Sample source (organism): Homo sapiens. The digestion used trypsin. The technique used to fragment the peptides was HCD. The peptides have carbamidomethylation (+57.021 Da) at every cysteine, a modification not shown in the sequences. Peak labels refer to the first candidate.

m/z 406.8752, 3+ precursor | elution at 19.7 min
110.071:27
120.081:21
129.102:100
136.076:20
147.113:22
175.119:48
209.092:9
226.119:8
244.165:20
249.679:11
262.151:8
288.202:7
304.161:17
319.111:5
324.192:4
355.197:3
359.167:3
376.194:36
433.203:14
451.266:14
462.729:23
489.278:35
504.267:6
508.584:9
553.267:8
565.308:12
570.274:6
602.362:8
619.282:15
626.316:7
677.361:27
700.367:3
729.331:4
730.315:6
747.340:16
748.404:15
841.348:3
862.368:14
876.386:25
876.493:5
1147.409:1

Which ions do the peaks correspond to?
175.119 = y1; 304.161 = y2; 433.203 = y3; 619.282 = y4; 747.340 = y5; 876.386 = y6; 553.267 = y8++; 729.331 = y5-H2O; 730.315 = y5-NH3

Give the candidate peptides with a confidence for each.
LTKEQWEER
Confidence in the match: very high, 99%
Alternatives: none

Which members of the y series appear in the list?
y1, y2, y3, y4, y5, y6 and y8.